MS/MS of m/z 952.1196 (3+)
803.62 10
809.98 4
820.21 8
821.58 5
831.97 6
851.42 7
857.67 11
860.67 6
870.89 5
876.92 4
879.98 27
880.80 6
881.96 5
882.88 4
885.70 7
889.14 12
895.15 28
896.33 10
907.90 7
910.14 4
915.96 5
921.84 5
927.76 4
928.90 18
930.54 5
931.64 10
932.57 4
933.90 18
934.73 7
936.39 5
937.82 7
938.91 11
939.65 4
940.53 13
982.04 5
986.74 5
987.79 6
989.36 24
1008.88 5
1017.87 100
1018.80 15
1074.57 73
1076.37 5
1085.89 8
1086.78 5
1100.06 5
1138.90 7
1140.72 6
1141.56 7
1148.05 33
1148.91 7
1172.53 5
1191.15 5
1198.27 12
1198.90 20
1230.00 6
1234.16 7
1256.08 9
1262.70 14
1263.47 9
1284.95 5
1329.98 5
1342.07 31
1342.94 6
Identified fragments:
- 857.67: y7
- 895.15: y24(3+)
- 928.90: y25(3+)
- 986.74: y8
- 1017.87: y18(2+)
- 1074.57: y19(2+)
- 1085.89: y9
- 1086.78: y9+i
- 1148.05: y20(2+)
- 1198.90: y10 or y21(2+)
- 1256.08: y22(2+)
- 1342.07: y24(2+)
Interpretation: ATNGDTFLGGEDFDN(+0.98)TLVEHLLAEFK
Reliability: 0.80
Measured neutral mass: 2853.337 Da

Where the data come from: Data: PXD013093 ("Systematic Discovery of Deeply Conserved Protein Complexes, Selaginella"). The sample comes from Selaginella moellendorffii. Recorded for this sample: run type: fraction series; material: green tissue; extract: native protein extract, size exclusion chromatography; fraction: SEC fraction 26. Protease: trypsin. The mass spectrometer was Orbitrap Fusion Lumos. The fragment scans are low resolution (about ±0.5 m/z).